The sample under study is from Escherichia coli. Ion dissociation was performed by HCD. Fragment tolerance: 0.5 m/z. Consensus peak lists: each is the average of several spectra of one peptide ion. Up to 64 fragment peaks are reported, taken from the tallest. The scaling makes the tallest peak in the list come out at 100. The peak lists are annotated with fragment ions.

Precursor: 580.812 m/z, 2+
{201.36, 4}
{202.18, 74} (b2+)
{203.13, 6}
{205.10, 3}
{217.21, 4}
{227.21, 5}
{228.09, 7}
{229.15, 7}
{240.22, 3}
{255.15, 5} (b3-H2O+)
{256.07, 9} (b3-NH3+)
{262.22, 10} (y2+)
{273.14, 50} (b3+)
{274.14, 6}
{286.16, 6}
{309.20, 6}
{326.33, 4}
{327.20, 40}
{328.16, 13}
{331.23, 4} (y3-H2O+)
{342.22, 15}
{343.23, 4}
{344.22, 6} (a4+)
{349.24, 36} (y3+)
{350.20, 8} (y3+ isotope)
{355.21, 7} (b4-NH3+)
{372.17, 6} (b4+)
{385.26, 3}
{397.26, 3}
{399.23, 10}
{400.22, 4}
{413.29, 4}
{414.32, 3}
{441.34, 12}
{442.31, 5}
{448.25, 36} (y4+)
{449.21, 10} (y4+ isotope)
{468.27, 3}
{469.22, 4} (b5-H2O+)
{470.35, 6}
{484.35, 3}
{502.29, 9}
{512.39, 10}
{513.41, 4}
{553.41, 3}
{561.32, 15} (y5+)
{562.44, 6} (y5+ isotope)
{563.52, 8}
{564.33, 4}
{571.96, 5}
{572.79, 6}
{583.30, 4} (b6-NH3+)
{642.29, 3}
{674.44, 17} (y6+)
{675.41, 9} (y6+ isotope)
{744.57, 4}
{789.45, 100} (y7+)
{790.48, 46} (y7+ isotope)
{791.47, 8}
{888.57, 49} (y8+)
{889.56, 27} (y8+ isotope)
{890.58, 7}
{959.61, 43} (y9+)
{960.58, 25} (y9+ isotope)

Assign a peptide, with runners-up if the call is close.
SNAVDLIVSDK
Confidence: confident

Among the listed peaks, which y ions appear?
y2, y3, y4, y5, y6, y7, y8 and y9.

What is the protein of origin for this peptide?
L-aspartate oxidase (nadB, P10902), residues 160 to 170.

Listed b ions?
b2, b3 and b4.

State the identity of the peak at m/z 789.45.
m/z 789.45 is assigned as y7+, that is, the last 7 residues (DLIVSDK), charge 1+.